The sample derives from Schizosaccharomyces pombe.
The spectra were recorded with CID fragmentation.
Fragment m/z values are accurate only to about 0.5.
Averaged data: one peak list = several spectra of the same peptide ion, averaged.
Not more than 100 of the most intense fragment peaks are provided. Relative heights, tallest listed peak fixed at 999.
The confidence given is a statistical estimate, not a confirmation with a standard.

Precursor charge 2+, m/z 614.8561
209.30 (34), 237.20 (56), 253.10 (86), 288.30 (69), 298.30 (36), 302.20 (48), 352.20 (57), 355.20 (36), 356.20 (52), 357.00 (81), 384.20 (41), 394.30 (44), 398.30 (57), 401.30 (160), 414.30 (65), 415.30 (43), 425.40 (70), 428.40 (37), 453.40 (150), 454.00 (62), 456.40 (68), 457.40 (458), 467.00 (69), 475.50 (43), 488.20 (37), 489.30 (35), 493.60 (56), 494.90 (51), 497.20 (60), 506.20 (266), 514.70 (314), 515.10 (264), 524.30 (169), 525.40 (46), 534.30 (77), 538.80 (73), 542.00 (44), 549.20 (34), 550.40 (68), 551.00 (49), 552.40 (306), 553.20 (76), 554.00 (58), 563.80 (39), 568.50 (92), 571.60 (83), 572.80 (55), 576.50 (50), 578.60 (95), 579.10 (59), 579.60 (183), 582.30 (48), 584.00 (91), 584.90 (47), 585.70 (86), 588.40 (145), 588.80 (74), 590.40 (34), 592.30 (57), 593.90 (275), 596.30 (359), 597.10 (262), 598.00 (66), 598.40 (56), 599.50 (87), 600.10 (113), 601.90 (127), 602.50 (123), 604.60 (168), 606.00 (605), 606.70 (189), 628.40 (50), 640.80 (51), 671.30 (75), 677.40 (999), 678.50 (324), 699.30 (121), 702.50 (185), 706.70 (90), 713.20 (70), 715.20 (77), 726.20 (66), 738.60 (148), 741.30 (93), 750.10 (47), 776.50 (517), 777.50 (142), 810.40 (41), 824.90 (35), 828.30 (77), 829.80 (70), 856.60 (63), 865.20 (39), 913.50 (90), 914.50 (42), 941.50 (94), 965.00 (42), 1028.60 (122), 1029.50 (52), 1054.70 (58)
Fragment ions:
* 401.30 = y3
* 677.40 = y5
* 776.50 = y6
* 913.50 = y7
* 457.40 = y7++
* 1028.60 = y8
* 514.70 = y8++
* 571.60 = y9++
* 552.40 = b5
* 941.50 = b8
* 1054.70 = b9
* 534.30 = b5-H2O
* 810.40 = b7-H2O
* 524.30 = a5
* 606.00 = precursor-H2O++
* 678.50 = y5 isotope
* 777.50 = y6 isotope
* 914.50 = y7 isotope
* 1029.50 = y8 isotope
What it could be: {"SLDHVYLLLR": 0.99}
Molecular formula: C57H93N15O15
Theoretical neutral mass: 1227.6976 Da
Intensity explained: 40%
Bonds covered: 8 of 9
Protein match: DNA-directed RNA polymerases I, II, and III subunit RPABC3 (rpb8, Q92399)
Residues the ladder does not order: Y6-L7